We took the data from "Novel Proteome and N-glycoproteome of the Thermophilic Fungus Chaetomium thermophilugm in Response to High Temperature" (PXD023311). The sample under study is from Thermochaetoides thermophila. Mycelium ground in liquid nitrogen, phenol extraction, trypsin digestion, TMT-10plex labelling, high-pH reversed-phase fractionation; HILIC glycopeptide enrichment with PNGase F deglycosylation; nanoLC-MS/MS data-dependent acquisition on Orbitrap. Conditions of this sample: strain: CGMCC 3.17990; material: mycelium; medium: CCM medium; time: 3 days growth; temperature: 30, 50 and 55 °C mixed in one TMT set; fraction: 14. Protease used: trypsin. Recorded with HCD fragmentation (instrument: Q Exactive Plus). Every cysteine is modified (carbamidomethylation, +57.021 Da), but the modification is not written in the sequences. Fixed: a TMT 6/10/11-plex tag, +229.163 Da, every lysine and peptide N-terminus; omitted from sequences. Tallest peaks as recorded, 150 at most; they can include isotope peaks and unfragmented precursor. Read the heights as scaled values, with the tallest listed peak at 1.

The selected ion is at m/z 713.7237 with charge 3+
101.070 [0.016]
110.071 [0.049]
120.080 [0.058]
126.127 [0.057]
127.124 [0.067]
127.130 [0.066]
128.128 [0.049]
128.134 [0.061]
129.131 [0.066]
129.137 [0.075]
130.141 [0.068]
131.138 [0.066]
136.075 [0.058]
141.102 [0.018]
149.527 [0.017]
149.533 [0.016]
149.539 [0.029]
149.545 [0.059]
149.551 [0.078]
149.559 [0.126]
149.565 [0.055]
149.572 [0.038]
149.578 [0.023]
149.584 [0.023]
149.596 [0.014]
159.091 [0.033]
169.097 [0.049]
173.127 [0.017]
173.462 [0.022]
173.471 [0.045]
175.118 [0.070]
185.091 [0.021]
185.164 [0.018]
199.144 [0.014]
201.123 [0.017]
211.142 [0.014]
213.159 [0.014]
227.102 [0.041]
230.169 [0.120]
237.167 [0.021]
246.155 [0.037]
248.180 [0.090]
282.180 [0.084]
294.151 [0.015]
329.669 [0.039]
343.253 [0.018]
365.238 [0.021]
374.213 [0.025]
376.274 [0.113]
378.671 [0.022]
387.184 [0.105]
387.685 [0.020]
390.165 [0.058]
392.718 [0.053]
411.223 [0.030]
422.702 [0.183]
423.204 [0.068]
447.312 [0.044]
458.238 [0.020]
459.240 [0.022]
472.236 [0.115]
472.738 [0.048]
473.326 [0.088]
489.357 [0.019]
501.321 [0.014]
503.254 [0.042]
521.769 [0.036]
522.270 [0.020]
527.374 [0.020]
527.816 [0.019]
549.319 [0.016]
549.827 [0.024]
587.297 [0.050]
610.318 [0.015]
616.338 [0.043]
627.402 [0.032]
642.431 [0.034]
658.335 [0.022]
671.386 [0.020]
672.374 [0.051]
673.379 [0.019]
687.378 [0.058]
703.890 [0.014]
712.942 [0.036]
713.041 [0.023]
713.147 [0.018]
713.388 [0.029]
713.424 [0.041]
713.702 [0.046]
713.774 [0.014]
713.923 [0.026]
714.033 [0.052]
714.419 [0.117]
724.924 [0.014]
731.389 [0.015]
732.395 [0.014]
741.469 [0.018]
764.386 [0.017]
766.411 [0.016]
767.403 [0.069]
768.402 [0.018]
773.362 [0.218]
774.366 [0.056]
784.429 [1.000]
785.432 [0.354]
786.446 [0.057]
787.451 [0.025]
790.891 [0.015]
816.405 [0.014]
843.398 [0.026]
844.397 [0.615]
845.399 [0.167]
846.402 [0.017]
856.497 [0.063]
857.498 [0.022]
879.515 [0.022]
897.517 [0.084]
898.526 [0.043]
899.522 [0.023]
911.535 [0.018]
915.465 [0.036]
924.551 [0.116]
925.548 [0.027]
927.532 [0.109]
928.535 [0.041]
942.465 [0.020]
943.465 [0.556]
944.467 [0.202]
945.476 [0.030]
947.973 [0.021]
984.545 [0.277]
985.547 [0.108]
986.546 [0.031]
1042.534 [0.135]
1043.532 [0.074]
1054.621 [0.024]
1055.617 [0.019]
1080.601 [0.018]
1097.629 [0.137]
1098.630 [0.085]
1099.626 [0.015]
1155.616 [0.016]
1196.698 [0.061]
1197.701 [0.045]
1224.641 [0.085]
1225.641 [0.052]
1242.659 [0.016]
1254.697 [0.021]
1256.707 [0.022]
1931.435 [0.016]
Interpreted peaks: y1 = 175.118 | y2 = 246.155 | y3 = 374.213 | y4 = 503.254 | y5 = 616.338 | y6 = 687.378 | y7 = 784.429 | y7^2 = 392.718 | y8 = 897.517 | y9 = 984.545 | y10 = 1097.629 | y10^2 = 549.319 | y11 = 1196.698 | b2 = 459.240 | b3 = 587.297 | b4 = 658.335 | b5 = 773.362 | b6 = 844.397 | b7 = 943.465 | b8 = 1042.534 | b9 = 1155.616 | b10 = 1242.659 | y7-NH3 = 767.403 | y10-NH3 = 1080.601 | b10-H2O = 1224.641 | a6 = 816.405 | a7 = 915.465 | internal PA-CO = 141.102 | internal PA = 169.097 | internal LS-CO = 173.127 | internal VL-CO = 185.164 | internal VV = 199.144 | internal LS = 201.123 | internal LP = 211.142 | internal VL = 213.159 | internal LPA = 282.180 | internal PALE = 411.223 | internal PALEQA = 610.318 | immonium Q = 101.070 | intact tag = 230.169 | reporter ion = 126.127 | reporter ion = 127.124 | reporter ion = 127.130 | reporter ion = 128.128 | reporter ion = 128.134 | reporter ion = 129.131 | reporter ion = 129.137 | reporter ion = 130.141 | reporter ion = 131.138 | y7-NH3 13C = 768.402 | b5 13C = 774.366 | y7 13C = 785.432 | b6 13C = 845.399 | b6 13C2 = 846.402 | y8 13C = 898.526 | y8 13C2 = 899.522 | b7 13C = 944.467 | b7 13C2 = 945.476 | y9 13C = 985.547 | y9 13C2 = 986.546 | b8 13C = 1043.532 | y10 13C = 1098.630 | y10 13C2 = 1099.626 | y11 13C = 1197.701 | b10-H2O 13C = 1225.641
Proposed sequence: NDQADAVVLSLPALEQAR (almost certain, 99%)
Mods: only the fixed ones
Chemical formula: C89[13C]4H156N25[15N]O31
Calculated mass: 2138.1534 Da
Precursor error: -1.9 ppm
Intensity explained: 64%
Backbone bonds with an ion: 16 of 17
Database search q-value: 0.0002
Measured neutral mass: 2138.149 Da
Stretches of unproven order: N1-D2